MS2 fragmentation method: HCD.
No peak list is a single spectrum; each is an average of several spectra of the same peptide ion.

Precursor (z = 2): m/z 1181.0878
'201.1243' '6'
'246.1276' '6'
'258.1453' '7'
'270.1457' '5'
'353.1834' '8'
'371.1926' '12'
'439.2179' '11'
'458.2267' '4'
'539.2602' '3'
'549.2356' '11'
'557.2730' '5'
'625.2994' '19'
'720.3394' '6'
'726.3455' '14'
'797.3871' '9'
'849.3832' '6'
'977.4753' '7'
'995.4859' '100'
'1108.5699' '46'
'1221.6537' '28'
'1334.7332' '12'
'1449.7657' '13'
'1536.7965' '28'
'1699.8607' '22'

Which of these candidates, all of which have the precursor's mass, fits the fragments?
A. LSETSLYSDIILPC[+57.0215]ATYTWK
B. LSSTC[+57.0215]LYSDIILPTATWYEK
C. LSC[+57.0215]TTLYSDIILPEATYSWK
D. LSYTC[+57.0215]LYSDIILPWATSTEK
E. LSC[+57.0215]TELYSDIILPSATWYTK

Option B, LSSTC[+57.0215]LYSDIILPTATWYEK. Ion matches (b and y): 1 for A, 13 for B, 1 for C, 1 for D and 1 for E.

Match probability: 99%
Ions assigned: b(2) at 201.1243, y(2)-H2O at 258.1453, b(3)-H2O at 270.1457, b(4)-H2O at 371.1926, y(3) at 439.2179, b(5) at 549.2356, PTATW internal at 557.2730, y(4) at 625.2994, PTATWY internal at 720.3394, y(5) at 726.3455, y(6) at 797.3871, y(8)-H2O at 977.4753, y(8) at 995.4859, y(9) at 1108.5699, y(10) at 1221.6537, y(11) at 1334.7332, y(12) at 1449.7657, y(13) at 1536.7965, y(14) at 1699.8607